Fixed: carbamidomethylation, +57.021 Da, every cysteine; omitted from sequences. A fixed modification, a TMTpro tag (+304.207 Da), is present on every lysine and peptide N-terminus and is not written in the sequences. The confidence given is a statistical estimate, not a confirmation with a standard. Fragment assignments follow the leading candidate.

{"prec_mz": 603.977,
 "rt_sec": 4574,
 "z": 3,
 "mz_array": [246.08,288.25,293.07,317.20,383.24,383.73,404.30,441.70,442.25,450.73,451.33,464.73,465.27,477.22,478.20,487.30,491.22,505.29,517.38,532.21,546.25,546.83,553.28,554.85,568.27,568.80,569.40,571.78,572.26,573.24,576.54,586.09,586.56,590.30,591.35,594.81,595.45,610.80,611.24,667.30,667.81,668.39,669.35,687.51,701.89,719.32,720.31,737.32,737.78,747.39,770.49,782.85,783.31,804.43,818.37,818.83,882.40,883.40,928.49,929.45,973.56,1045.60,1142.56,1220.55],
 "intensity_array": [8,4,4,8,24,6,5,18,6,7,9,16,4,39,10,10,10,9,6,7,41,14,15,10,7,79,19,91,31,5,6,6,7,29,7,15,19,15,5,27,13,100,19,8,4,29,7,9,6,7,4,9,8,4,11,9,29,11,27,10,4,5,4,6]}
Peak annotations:
- 668.39: b3
- 571.78: y9++
- 546.25: b6++
- 477.22: y4
- 590.30: y5
- 719.32: y6
- 882.40: y7
- 667.30: b8++
- 928.49: b5
- 383.24: b4++
- 669.35: b3 M+1
- 441.70: y7++
- 464.73: b5++
- 610.80: b7++
- 883.40: y7 M+1
- 818.37: b11++
- 478.20: y4 M+1
- 929.45: b5 M+1
- 487.30: b2-H2O
- 782.85: b10++
- 505.29: b2
- 317.20: y3
- 246.08: y2
- 720.31: y6 M+1
- 591.35: y5 M+1
- 1220.55: b7
- 1045.60: y8
- 1142.56: y9
Best candidate: SLYPYYEICAAR 0.99
Explained intensity: 62%
Backbone bonds with an ion: 10 of 11
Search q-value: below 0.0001

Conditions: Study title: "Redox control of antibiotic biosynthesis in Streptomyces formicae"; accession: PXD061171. The sample analysed here came from Streptomyces formicae. Recorded for this sample: material: whole-cell biomass; medium: SFM agar; time: 5 days growth. Proteins were cut into peptides with trypsin. Setup: Orbitrap Eclipse, CID. Low-resolution MS/MS; allow 0.5 m/z on fragment masses.